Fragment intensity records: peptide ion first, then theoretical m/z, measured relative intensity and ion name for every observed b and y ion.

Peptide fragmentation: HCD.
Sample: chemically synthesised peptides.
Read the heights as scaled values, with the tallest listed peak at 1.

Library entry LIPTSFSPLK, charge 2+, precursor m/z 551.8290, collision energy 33
    [147.1128 0.120] = y1
    [227.1754 0.150] = b2
    [260.1969 0.020] = y2
    [357.2496 0.260] = y3
    [438.7449 1.000] = y8++
    [444.2816 0.120] = y4
    [495.2870 0.020] = y9++
    [591.3501 0.070] = y5
    [678.3821 0.540] = y6
    [779.4298 0.570] = y7
    [876.4825 0.870] = y8
    [989.5666 0.010] = y9

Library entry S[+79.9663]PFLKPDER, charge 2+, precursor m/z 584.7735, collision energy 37
    [175.1190 0.230] = y1
    [265.0584 0.010] = b2
    [304.1616 1.000] = y2
    [322.6718 0.020] = y5++
    [412.1268 0.090] = b3
    [419.1885 0.030] = y3
    [452.7480 0.030] = y7++
    [501.2744 0.070] = y8++
    [516.2413 0.440] = y4
    [644.3362 0.290] = y5
    [757.4203 0.720] = y6
    [904.4887 0.140] = y7

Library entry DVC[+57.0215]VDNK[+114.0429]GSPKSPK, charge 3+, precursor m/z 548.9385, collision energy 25
    [215.1026 0.130] = b2
    [244.1656 0.020] = y2
    [331.1976 0.010] = y3
    [375.1333 0.090] = b3
    [471.7720 0.010] = y8++
    [528.7935 0.050] = y9++
    [556.3453 0.030] = y5
    [586.3069 0.230] = y10++
    [635.8411 0.320] = y11++
    [700.3988 0.020] = y7
    [715.8564 1.000] = y12++

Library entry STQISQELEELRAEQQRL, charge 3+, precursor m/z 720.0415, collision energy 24
    [132.1019 0.100] = y1
    [189.0870 0.080] = b2
    [317.1456 0.160] = b3
    [430.2296 0.070] = b4
    [507.2962 0.060] = y8++
    [517.2617 0.030] = b5
    [571.8174 0.030] = y9++
    [636.3387 0.080] = y10++
    [692.8808 0.120] = y11++
    [757.4021 0.170] = y12++
    [821.4314 0.210] = y13++
    [864.9474 1.000] = y14++
    [921.4894 0.490] = y15++
    [985.5187 0.210] = y16++

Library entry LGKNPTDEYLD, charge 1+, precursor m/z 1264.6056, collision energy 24
    [413.2507 0.090] = b4
    [611.3511 0.070] = b6
    [726.3781 0.430] = b7
    [852.3622 0.610] = y7
    [855.4207 0.370] = b8
    [966.4051 0.190] = y8
    [1018.4840 0.580] = b9
    [1094.5000 0.130] = y9
    [1131.5681 1.000] = b10

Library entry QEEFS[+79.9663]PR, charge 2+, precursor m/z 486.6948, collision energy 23
    [175.1190 0.090] = y1
    [258.1085 0.130] = b2
    [272.1717 1.000] = y2
    [293.6229 0.050] = y4++
    [358.1442 0.110] = y5++
    [387.1510 0.040] = b3
    [439.1701 0.640] = y3
    [586.2385 0.540] = y4
    [715.2811 0.340] = y5
    [844.3237 0.040] = y6

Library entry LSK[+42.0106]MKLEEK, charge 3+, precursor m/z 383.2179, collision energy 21
    [147.1128 0.020] = y1
    [201.1234 0.020] = b2
    [276.1554 0.040] = y2
    [371.2289 0.010] = b3
    [389.2124 0.020] = y6++
    [474.2652 0.180] = y7++
    [517.7812 1.000] = y8++
    [518.2820 0.330] = y4
    [777.4175 0.030] = y6

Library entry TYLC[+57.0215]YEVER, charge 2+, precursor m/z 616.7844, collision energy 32
    [175.1190 0.180] = y1
    [265.1183 0.690] = b2
    [304.1616 0.070] = y2
    [378.2024 0.090] = b3
    [403.2299 0.130] = y3
    [428.1869 0.070] = y6++
    [484.7289 0.040] = y7++
    [532.2725 0.180] = y4
    [538.2330 0.020] = b4
    [695.3359 0.600] = y5
    [855.3665 0.940] = y6
    [968.4506 1.000] = y7
    [1131.5139 0.030] = y8

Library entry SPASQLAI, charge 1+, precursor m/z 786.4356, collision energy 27
    [132.1019 0.010] = y1
    [185.0921 0.090] = b2
    [203.1390 0.020] = y2
    [256.1292 0.260] = b3
    [316.2231 0.040] = y3
    [343.1612 0.170] = b4
    [444.2816 0.080] = y4
    [471.2198 0.660] = b5
    [584.3038 1.000] = b6
    [655.3409 0.660] = b7
    [699.4036 0.040] = y7